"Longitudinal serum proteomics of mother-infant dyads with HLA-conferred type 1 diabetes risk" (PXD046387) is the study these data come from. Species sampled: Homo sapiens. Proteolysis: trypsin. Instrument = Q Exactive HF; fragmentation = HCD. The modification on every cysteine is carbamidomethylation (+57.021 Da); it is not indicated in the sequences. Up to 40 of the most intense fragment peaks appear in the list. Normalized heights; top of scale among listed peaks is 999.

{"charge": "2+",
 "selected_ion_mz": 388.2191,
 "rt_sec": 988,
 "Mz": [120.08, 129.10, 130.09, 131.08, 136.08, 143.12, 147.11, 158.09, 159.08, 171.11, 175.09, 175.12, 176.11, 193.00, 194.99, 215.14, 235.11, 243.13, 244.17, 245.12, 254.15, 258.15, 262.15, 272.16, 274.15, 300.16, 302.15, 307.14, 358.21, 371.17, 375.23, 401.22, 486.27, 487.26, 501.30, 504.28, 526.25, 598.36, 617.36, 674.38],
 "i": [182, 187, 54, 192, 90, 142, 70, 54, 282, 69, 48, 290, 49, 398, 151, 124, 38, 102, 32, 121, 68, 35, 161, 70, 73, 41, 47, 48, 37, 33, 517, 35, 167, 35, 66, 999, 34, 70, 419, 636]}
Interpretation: TGLELSR
Estimated probability: 99%
Other contenders: n/a
Chemical formula: C32H58N10O12
Share of listed intensity explained: 72%
Backbone bonds with an ion: 6 of 6
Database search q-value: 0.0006
Protein match: Phospholipid transfer protein (PLTP, P55058)
Residues: 127-133
Organism: Homo sapiens
Order not shown by the fragments: none
Marked peaks: {"y4+": 504.28, "y6+": 674.38, "y3+": 375.23, "y5+": 617.36, "y1+": 175.12, "b2+": 159.08, "a2+": 131.08, "y4-H2O+": 486.27, "y2+": 262.15, "internal GL-CO": 143.12, "internal LE-CO": 215.14, "y2-NH3+": 245.12, "internal LE": 243.13, "b3+": 272.16, "internal GL": 171.11, "b3-H2O+": 254.15, "y1-NH3+": 158.09, "internal GLE": 300.16, "y3-NH3+": 358.21, "a3+": 244.17}